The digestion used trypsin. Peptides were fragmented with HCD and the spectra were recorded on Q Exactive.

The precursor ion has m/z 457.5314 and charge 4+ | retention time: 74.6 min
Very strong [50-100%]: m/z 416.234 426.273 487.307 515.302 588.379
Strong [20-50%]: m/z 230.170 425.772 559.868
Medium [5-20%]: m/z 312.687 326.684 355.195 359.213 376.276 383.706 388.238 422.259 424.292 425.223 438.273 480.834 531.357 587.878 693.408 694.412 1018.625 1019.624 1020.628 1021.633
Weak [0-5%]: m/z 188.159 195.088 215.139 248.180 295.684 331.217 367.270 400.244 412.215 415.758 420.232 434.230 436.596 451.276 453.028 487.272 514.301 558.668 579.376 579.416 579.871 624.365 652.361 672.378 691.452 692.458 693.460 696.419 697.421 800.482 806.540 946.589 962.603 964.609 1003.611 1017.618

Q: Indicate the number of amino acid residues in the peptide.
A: 11 residues in total.

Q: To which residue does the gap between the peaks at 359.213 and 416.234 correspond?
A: The gap amounts to 57.021; the matching residue is glycine (G) at residue mass 57.021.

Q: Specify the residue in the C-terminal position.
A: That is lysine (K).

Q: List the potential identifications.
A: (tmt)-EGVHGGTLNK(tmt)K(tmt) (prob. 99%)

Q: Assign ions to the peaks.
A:
ion	m/z
internal HG	195.088
internal TL	215.139
whole tag	230.170
b(4)(2+)	326.684
a(1)	331.217
b(5)(2+)	355.195
b(1)	359.213
y(2)(2+)	367.270
y(1)	376.276
b(6)(2+)	383.706
a(2)	388.238
b(2)	416.234
y(3)(2+)	424.292
b(7)-18(2+)	425.223
b(7)(2+)	434.230
y(8)(3+)	438.273
p-18(4+)	453.028
y(4)(2+)	480.834
a(3)	487.307
b(3)	515.302
y(5)(2+)	531.357
y(6)(2+)	559.868
y(7)-18(2+)	579.376
y(7)-17(2+)	579.871
y(7)(2+)	588.379
a(4)	624.365
b(4)	652.361

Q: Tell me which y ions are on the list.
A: y1, y2, y3, y4, y5, y6, y7 and y8.

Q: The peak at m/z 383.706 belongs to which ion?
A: m/z: 383.706 | Ion: b(6)(2+) | Description: the first 6 residues (EGVHGG), charge 2+